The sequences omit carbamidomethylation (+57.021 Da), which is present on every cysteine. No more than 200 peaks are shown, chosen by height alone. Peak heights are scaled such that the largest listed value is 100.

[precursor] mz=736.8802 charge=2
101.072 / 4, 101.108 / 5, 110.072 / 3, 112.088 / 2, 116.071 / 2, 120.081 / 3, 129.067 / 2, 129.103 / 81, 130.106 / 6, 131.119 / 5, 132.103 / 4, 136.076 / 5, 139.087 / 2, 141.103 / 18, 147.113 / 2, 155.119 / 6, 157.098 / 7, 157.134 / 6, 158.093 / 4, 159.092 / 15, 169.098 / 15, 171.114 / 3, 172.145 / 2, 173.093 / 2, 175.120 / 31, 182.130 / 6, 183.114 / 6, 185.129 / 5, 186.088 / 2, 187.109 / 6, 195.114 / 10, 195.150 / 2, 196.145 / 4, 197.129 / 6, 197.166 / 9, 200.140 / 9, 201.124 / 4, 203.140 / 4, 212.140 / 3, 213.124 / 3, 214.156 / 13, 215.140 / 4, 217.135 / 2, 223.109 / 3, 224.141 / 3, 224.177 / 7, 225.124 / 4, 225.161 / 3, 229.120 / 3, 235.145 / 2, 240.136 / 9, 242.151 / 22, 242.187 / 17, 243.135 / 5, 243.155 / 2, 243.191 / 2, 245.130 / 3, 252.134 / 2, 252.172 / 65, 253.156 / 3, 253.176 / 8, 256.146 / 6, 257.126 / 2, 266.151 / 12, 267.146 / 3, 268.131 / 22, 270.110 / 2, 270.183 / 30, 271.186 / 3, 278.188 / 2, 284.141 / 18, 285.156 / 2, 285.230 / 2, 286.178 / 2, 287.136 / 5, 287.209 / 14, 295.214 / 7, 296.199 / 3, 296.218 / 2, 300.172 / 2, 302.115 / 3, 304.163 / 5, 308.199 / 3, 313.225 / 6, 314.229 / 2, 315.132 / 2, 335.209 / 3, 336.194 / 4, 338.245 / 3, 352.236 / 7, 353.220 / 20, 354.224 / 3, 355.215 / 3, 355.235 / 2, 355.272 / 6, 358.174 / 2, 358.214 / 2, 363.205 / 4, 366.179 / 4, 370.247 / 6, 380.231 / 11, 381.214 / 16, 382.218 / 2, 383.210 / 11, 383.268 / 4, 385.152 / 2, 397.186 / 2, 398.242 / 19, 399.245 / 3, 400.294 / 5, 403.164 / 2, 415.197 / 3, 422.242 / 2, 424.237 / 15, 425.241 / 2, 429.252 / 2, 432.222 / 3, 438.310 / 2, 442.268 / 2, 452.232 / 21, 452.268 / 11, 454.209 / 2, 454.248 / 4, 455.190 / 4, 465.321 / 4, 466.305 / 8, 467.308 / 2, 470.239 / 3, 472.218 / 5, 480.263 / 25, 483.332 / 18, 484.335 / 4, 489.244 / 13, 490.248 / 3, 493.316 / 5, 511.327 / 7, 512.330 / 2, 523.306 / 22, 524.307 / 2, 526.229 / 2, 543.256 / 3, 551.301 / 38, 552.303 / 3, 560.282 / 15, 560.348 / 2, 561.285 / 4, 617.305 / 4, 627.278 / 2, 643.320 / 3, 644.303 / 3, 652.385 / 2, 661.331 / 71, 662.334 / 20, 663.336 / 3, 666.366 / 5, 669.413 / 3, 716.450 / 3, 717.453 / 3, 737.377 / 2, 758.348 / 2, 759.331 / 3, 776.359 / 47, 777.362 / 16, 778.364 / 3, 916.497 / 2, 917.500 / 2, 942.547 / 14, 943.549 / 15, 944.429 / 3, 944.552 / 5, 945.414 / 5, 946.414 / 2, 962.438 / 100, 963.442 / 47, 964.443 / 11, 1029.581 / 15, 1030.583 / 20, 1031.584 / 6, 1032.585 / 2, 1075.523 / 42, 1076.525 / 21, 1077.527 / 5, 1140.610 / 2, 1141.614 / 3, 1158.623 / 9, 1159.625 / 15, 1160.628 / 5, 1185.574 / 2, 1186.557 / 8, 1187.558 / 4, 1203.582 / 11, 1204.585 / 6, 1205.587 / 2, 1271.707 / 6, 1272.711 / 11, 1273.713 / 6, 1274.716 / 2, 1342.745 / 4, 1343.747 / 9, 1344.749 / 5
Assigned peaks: immonium Q at 101.072 | immonium R-NH3 at 112.088 | y1-NH3+ at 158.093 | immonium W at 159.092 | y1+ at 175.120 | internal-AGQ at 257.126 | y2-NH3+ at 287.136 | y2+ at 304.163 | internal-GQE at 315.132 | internal-TAGQ at 358.174 | a4+ at 370.247 | b4-H2O+ at 380.231 | b4-NH3+ at 381.214 | b4-NH3+ iso1 at 382.218 | internal-WDT-H2O at 385.152 | b4+ at 398.242 | b4+ iso1 at 399.245 | internal-WDT at 403.164 | y3-NH3+ at 415.197 | y3+ at 432.222 | y4-NH3+ at 472.218 | a5+ at 483.332 | a5+ iso1 at 484.335 | y4+ at 489.244 | y4+ iso1 at 490.248 | b5-H2O+ at 493.316 | b5+ at 511.327 | b5+ iso1 at 512.330 | y5-NH3+ at 543.256 | y5+ at 560.282 | y5+ iso1 at 561.285 | y6-H2O+ at 643.320 | y6-NH3+ at 644.303 | y6+ at 661.331 | y6+ iso1 at 662.334 | y6+ iso2 at 663.336 | y7-H2O+ at 758.348 | y7-NH3+ at 759.331 | y7+ at 776.359 | y7+ iso1 at 777.362 | y7+ iso2 at 778.364 | y8-H2O+ at 944.429 | y8-NH3+ at 945.414 | y8-NH3+ iso1 at 946.414 | y8+ at 962.438 | y8+ iso1 at 963.442 | y8+ iso2 at 964.443 | y9+ at 1075.523 | y9+ iso1 at 1076.525 | y9+ iso2 at 1077.527
Candidate: VNLAIWDTAGQER
P(correct): 90%
Mods: none
Cleavages seen: 9 of 12

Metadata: The sample was taken from Homo sapiens. Recorded for this sample: clinical group: histologically normal; time: adult; material: B cells; extract: basic reversed-phase peptide fractionation; method: basic reversed-phase fractionation, LTQ Orbitrap Velos; fraction: 23. Note that fragmentation was by HCD.